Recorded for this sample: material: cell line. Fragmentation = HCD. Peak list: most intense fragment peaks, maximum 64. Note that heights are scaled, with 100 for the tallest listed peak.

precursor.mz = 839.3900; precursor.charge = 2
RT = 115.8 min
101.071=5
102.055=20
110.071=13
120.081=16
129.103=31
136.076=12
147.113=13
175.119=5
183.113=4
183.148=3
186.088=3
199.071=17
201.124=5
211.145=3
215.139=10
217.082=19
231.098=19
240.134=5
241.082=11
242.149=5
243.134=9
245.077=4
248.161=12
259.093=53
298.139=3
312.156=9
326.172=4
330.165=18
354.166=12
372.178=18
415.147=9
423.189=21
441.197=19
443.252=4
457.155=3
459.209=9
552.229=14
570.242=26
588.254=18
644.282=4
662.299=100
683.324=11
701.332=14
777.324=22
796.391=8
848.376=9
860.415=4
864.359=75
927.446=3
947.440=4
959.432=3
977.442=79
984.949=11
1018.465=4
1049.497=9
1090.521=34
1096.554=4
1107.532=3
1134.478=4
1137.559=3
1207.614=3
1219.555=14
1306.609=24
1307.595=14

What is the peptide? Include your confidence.
EELSEILSDPSDDTK (prob. 0.99)

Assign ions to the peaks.
- 147.113: y1
- 248.161: y2
- 662.299: y6
- 777.324: y7
- 864.359: y8
- 977.442: y9
- 1090.521: y10
- 1219.555: y11
- 1306.609: y12
- 259.093: b2
- 372.178: b3
- 459.209: b4
- 588.254: b5
- 701.332: b6
- 129.103: y1-H2O
- 644.282: y6-H2O
- 959.432: y9-H2O
- 241.082: b2-H2O
- 354.166: b3-H2O
- 441.197: b4-H2O
- 570.242: b5-H2O
- 683.324: b6-H2O
- 102.055: a1
- 231.098: a2
- 183.113: internal LS-H2O
- 199.071: internal SE-H2O
- 201.124: internal LS
- 215.139: internal EL-CO
- 217.082: internal SE
- 243.134: internal EL
- 312.156: internal ELS-H2O
- 330.165: internal ELS
- 415.147: internal DPSD
- 443.252: internal LSEI

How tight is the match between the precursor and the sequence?
Calculated m/z 839.3887 implies an error of +1.5 ppm.